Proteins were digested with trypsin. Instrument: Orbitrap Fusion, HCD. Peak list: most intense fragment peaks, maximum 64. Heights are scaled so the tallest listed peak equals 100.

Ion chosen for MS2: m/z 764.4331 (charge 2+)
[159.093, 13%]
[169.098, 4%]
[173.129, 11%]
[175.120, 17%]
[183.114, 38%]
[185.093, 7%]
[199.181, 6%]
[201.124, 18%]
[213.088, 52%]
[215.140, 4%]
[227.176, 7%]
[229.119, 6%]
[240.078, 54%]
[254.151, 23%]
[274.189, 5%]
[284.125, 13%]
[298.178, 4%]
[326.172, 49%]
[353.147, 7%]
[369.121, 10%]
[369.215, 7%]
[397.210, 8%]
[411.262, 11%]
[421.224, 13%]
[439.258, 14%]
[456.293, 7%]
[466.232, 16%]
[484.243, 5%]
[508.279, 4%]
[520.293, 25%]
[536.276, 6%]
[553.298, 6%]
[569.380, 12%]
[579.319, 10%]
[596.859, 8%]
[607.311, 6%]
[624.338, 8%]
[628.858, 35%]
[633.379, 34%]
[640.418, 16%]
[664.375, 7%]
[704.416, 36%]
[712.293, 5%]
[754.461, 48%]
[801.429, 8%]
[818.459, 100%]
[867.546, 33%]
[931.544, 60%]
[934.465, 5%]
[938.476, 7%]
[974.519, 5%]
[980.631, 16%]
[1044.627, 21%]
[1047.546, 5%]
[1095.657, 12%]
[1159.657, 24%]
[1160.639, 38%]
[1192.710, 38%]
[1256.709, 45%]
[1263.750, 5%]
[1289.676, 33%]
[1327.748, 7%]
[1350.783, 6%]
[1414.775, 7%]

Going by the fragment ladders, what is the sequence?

The precursor ion (m/z 764.4331, charge 2+) has a neutral mass of 1526.852 Da.

Reading the y ions from the C-terminus, with water plus a proton (19.018) as the start:
y1 175.120: +156.102 = R
y2 274.189: +99.069 = V
y3 421.224: +147.035 = M(+15.99)
y4 520.293: +99.069 = V
y5 633.379: +113.086 = L/I
y6 704.416: +71.037 = A
y7 818.459: +114.043 = N
y8 931.544: +113.085 = L/I
y9 1044.627: +113.083 = L/I
y10 1159.657: +115.030 = D
y11 1256.709: +97.052 = P
y12 1327.748: +71.039 = A
y13 1414.775: +87.027 = S
Remaining mass between the last y ion and MH+: 113.08 = L/I

Here is the b series, read from the N-terminus and starting from a proton (1.007):
b2 201.124: +200.117 = a gap consistent with L/I + S, or T + V
b4 369.215: +168.091 = a gap consistent with A + P
b5 484.243: +115.028 = D

The sequence assigned to this spectrum is ISAPDLLNALVM[Oxidation]VR, and its computed mass is 1526.849 Da. Caveat: nothing in these steps tells L from I.

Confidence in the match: 99%
Identified fragments: {"818.459": "y7", "931.544": "y8", "213.088": "internal PD", "326.172": "internal PDL", "754.461": "y7-CH4SO", "1256.709": "y11", "183.114": "b2-H2O", "1192.710": "y11-CH4SO", "704.416": "y6", "628.858": "y11^2", "633.379": "y5", "867.546": "y8-CH4SO", "520.293": "y4", "1159.657": "y10", "254.151": "b3-H2O", "1044.627": "y9", "201.124": "b2", "175.120": "y1", "980.631": "y9-CH4SO", "466.232": "b5-H2O", "640.418": "y6-CH4SO", "439.258": "internal PDLL", "421.224": "y3", "284.125": "internal APD", "1095.657": "y10-CH4SO", "569.380": "y5-CH4SO", "173.129": "a2", "579.319": "b6-H2O", "801.429": "y7-NH3", "624.338": "internal PDLLNA", "397.210": "internal APDL", "596.859": "y11-CH4SO^2", "664.375": "y12^2", "1327.748": "y12", "185.093": "internal PD-CO", "369.215": "b4", "456.293": "y4-CH4SO", "227.176": "internal LL", "1414.775": "y13", "1350.783": "y13-CH4SO", "199.181": "internal LL-CO", "229.119": "internal DL", "553.298": "internal PDLLN", "1263.750": "y12-CH4SO", "484.243": "b5", "274.189": "y2", "169.098": "internal AP"}